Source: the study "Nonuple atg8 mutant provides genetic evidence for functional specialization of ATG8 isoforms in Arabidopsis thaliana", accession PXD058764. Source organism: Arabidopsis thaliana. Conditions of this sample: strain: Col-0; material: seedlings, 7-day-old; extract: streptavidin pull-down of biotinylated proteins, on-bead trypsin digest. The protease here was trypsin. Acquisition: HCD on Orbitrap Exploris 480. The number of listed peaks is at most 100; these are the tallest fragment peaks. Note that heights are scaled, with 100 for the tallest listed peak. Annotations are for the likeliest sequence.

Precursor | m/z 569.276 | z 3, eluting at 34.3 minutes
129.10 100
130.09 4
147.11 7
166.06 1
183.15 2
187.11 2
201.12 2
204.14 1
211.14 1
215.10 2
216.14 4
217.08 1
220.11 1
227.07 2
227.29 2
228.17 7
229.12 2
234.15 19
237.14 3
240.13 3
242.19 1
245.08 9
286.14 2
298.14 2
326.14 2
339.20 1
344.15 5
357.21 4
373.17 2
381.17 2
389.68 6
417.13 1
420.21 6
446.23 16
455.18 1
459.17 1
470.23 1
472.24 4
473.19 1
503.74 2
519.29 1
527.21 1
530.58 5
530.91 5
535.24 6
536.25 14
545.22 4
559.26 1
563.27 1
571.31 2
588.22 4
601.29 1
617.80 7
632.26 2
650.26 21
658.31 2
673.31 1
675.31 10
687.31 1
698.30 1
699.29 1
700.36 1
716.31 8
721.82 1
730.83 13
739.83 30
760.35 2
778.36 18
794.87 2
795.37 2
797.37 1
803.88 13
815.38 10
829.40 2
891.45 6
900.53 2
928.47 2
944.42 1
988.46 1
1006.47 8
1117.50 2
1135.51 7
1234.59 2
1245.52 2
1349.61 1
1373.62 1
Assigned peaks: y1-18 129.10, y13^2 739.83, y6 650.26, y2 234.15, y7 778.36, y8^2 446.23, y14^3 536.25, y13-18^2 730.83, y14^2 803.88, b7 815.38, y12^2 675.31, int(ED) 245.08, y9 1006.47, y11^2 617.80, y1 147.11, y10 1135.51, b2 228.17, y8 891.45, y4 420.21, y5 535.24, y7^2 389.68, int(EDV) 344.15, b4 472.24, y2-18 216.14, y1-17 130.09, b3 357.21, int(EDV-18) 326.14, y6-18 632.26, int(DV-28) 187.11, y14-17^2 795.37, y7-17^2 381.17, int(DV) 215.10, y9^2 503.74, int(ED-18) 227.07, y7-18 760.35, y10-18 1117.50, b5 571.31, y11 1234.59, int(VE-28) 201.12, b8 928.47, int(KED) 373.17, int(VE) 229.12, y14-18^2 794.87, precursor-18^3 563.27, b2-17 211.14, int(ES) 217.08, int(DVED) 459.17, b6 700.36, y12 1349.61, y10-18^2 559.26, int(IK) 242.19, int(DDGE) 417.13, y9-18 988.46, int(EDVE) 473.19, b7-18 797.37, b3-18 339.20
Peptide: VKEDVEDIKDDGESK (99%)
Mods: none | Molecular formula: C70H116N18O31 | Calculated mass: 1704.8054 Da | Bonds covered: 13 of 14 | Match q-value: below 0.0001 | Measured neutral mass: 1704.806 Da | Residues whose order the peaks leave open: G12-E13